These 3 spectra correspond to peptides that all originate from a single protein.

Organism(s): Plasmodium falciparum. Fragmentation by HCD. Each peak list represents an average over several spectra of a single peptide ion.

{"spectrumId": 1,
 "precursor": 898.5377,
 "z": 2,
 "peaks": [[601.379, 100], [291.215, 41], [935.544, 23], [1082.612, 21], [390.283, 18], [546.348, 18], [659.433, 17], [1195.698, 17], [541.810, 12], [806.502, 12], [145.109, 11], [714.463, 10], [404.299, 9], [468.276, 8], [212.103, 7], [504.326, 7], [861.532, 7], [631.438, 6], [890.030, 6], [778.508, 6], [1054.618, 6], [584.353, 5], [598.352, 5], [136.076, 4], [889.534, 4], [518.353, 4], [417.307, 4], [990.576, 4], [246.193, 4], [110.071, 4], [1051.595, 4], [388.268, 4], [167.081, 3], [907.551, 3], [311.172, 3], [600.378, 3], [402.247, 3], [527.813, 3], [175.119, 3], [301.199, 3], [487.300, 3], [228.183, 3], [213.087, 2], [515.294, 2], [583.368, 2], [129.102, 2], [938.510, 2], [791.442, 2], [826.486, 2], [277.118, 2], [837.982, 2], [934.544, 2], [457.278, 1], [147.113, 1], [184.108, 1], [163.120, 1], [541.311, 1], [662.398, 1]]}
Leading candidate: (+144.10)-K(+144.10)ELFEFLPNVK(+144.10)
Confidence: 0.99
Other candidates: nothing close
Identified fragments:
m/z 145.109: cleaved tag
m/z 184.108: PN-CO internal
m/z 212.103: PN internal
m/z 277.118: FE internal
m/z 291.215: y1
m/z 311.172: PNV internal
m/z 390.283: y2
m/z 417.307: b1
m/z 468.276: b5²⁺
m/z 487.300: y3-NH3
m/z 504.326: y3
m/z 518.353: a2
m/z 541.810: b6²⁺
m/z 546.348: b2
m/z 583.368: y4-H2O
m/z 584.353: y4-NH3
m/z 598.352: b7²⁺
m/z 601.379: y4
m/z 631.438: a3
m/z 659.433: b3
m/z 714.463: y5
m/z 778.508: a4
m/z 806.502: b4
m/z 861.532: y6
m/z 889.534: prec-H2O²⁺
m/z 890.030: prec-NH3²⁺
m/z 907.551: a5
m/z 935.544: b5
m/z 990.576: y7
m/z 1054.618: a6
m/z 1082.612: b6
m/z 1195.698: b7

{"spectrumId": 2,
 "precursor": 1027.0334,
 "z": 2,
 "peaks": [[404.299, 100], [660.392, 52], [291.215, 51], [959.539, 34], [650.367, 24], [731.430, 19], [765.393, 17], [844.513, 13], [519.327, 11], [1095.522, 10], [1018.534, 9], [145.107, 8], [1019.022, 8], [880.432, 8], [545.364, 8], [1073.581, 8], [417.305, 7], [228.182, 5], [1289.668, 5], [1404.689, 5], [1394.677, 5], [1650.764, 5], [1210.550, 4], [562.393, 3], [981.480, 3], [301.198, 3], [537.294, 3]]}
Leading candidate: (+144.10)-K(+144.10)QDALDNTNDMDLK(+144.10)
Confidence: 0.99
Other candidates: nothing close
Identified fragments:
m/z 145.107: cleaved tag
m/z 291.215: y1
m/z 404.299: y2
m/z 417.305: b1
m/z 519.327: y3
m/z 537.294: b7²⁺
m/z 545.364: b2
m/z 650.367: y4
m/z 660.392: b3
m/z 731.430: b4
m/z 765.393: y5
m/z 844.513: b5
m/z 959.539: b6
m/z 1073.581: b7

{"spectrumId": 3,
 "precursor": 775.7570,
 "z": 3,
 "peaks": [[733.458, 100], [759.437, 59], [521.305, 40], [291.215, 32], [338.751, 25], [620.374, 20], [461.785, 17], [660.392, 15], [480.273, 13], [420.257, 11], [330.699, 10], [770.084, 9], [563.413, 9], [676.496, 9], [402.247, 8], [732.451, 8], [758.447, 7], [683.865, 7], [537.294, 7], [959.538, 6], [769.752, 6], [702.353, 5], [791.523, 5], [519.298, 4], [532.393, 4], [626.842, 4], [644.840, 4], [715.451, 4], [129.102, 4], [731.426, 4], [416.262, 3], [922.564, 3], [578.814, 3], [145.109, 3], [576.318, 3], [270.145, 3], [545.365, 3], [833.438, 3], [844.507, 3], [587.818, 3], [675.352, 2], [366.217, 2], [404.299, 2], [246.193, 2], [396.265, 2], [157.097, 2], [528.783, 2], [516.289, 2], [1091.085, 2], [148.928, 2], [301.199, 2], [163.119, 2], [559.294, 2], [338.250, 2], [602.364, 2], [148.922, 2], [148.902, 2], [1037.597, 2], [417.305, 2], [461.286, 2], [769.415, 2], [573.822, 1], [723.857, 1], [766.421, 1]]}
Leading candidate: (+144.10)-K(+144.10)QDALDNTNDMDLK(+144.10)K(+144.10)
Confidence: 0.99
Other candidates: nothing close
Identified fragments:
m/z 145.109: cleaved tag
m/z 291.215: y1
m/z 330.699: b3²⁺
m/z 338.751: y3²⁺
m/z 366.217: b4²⁺
m/z 396.265: y4²⁺
m/z 417.305: b1
m/z 461.785: y5²⁺
m/z 480.273: b6²⁺
m/z 519.298: y6²⁺
m/z 528.783: b7-NH3²⁺
m/z 537.294: b7²⁺
m/z 545.365: b2
m/z 563.413: y2
m/z 576.318: y7²⁺
m/z 578.814: b8-H2O²⁺
m/z 587.818: b8²⁺
m/z 626.842: y8²⁺
m/z 644.840: b9²⁺
m/z 660.392: b3
m/z 675.352: y9-NH3²⁺
m/z 676.496: y3
m/z 683.865: y9²⁺
m/z 702.353: b10²⁺
m/z 731.426: b4
m/z 769.752: prec-H2O³⁺
m/z 770.084: prec-NH3³⁺
m/z 791.523: y4
m/z 833.438: y12²⁺
m/z 844.507: b5
m/z 922.564: y5
m/z 959.538: b6
m/z 1037.597: y6

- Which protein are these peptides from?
  Acidic leucine-rich nuclear phosphoprotein 32-related protein (PF14_0257, Q8ILI6).

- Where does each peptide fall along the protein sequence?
  KELFEFLPNVK (150-160), KQDALDNTNDMDLK (263-276), KQDALDNTNDMDLKK (263-277).

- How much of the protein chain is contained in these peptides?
  26 of 281 residues; coverage 9%.